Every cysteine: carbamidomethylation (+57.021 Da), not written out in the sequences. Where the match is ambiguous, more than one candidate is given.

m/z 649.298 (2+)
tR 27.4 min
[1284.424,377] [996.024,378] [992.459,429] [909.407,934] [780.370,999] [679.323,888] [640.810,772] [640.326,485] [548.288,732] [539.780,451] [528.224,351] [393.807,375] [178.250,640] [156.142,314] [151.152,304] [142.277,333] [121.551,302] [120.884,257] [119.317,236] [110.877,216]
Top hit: LGAM[+15.9949]ETGQAM[+15.9949]TR [0.90]
Modified residues: oxidation on M4 and oxidation on M10
Theoretical neutral mass: 1296.5802 Da
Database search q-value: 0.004
From protein: Tripeptidyl-peptidase 2 (tpp-2, Q09541)
Protein positions: 351-362
Species: Caenorhabditis elegans
Stretches of unproven order: L1-M4, G7-R12
Fragment annotation:
y6	679.323
y7	780.370
y8	909.407

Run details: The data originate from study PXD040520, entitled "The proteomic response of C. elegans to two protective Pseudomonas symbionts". Sample: Caenorhabditis elegans. Sample details: material: whole body; genotype: wild type; treatment: Escherichia coli OP50 (control); time: 12 h post L4 (young adult); medium: peptone-free medium plates. The digest was prepared with trypsin. Instrument: Orbitrap Fusion Lumos; fragmentation: HCD.